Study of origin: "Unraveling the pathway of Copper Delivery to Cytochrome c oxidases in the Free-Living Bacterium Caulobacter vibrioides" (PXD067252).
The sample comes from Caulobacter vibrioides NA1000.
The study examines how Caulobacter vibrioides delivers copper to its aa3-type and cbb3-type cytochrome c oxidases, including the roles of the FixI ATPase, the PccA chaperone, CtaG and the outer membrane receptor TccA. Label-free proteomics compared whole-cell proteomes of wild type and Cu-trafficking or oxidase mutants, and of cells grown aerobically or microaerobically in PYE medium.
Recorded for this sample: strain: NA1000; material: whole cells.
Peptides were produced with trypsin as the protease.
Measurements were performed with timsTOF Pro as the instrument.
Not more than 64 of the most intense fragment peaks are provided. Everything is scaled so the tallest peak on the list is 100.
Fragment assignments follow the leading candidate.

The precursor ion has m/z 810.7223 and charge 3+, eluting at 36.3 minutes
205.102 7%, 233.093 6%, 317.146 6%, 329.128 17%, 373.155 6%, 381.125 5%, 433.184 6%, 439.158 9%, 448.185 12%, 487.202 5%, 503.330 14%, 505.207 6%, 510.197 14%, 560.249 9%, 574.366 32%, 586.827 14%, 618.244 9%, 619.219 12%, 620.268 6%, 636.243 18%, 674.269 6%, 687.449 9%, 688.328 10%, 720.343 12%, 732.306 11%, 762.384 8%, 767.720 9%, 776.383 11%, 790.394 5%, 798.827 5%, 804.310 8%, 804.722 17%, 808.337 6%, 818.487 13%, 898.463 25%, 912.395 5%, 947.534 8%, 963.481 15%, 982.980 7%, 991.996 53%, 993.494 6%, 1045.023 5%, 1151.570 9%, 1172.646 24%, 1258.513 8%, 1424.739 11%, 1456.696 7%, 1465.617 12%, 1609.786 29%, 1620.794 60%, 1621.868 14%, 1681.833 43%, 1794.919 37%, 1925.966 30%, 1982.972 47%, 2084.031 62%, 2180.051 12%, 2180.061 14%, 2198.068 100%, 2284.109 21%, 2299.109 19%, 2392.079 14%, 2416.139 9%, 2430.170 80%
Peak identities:
- a2, 205.102
- b2, 233.093
- internal-TNT, 317.146
- b3-H2O, 329.128
- internal-GEHD, 439.158
- b4, 448.185
- b5-H2O, 487.202
- y4, 503.330
- b5, 505.207
- y5, 574.366
- y10^2, 586.827
- b6-H2O, 618.244
- b6-NH3, 619.219
- b6, 636.243
- y6, 687.449
- b7-NH3, 732.306
- p-H2O^3, 804.722
- y7, 818.487
- y8, 947.534
- y17^2, 963.481
- y18-H2O^2, 982.980
- y18^2, 991.996
- y10, 1172.646
- b12, 1258.513
- y12, 1424.739
- b14-H2O, 1465.617
- y15, 1681.833
- y16, 1794.919
- y17, 1925.966
- y18, 1982.972
- y19, 2084.031
- y20-H2O, 2180.061
- y20, 2198.068
- y21, 2299.109
- p, 2430.170
Proposed sequence: MTNTGMLAGEHDPQEMIASLKR - near certain
Modifications: none
Calculated monoisotopic mass: 2429.1501 Da
Precursor mass error: -2.1 ppm
Bonds covered: 14 of 21
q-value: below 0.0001
From protein: Zn-dependent protease TldD (CCNA_03522, A0A0H3CDI5)